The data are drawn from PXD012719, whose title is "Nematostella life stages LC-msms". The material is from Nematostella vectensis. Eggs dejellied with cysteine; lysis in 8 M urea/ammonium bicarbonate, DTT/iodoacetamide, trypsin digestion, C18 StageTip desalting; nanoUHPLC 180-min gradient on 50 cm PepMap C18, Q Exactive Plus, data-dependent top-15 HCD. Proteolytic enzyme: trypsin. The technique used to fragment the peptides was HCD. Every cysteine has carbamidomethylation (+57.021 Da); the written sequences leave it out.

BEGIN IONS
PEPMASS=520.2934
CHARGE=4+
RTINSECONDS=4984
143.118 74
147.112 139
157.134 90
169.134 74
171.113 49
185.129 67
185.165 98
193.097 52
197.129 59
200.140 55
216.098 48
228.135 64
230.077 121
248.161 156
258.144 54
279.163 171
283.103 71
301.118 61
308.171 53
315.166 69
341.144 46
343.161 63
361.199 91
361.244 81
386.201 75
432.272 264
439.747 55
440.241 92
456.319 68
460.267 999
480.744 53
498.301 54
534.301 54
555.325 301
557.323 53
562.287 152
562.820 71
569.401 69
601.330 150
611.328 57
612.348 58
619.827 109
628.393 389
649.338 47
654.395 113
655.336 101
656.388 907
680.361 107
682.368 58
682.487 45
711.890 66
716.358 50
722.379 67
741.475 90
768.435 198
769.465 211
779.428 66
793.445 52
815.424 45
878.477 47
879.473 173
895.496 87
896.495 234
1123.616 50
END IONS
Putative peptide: RFGVPVLADGGIQNVGHITK, 99%
Mods: none | Elemental formula: C93H152N28O26 | Calculated mass: 2077.1433 Da | Mass error: +0.6 ppm | Explained intensity: 73% | Bond coverage: 15 of 19 | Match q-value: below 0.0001 | Protein match: Inosine-5'-monophosphate dehydrogenase (NEMVEDRAFT_v1g177384, A7RG06) | Residues: 356-375 | Stretches of unproven order: R1-G3, G10-I12
Ions assigned: int GI-CO 143.118, y1 147.112, int LA-CO 157.134, int VP-CO 169.134, int GI 171.113, int LA 185.129, int VP 197.129, int GGI 228.135, int DGG 230.077, y2 248.161, b5++ 279.163, int GHI 308.171, int DGGI 343.161, b3 361.199, y3 361.244, a4 432.272, y8-H2O++ 439.747, y8-NH3++ 440.241, b4 460.267, y4 498.301, y5 555.325, b5 557.323, y12++ 619.827, a6 628.393, y6 654.395, b6 656.388, y14++ 711.890, a7 741.475, y7 768.435, b7 769.465, y8-H2O 878.477, y8-NH3 879.473, y8 896.495, y11 1123.616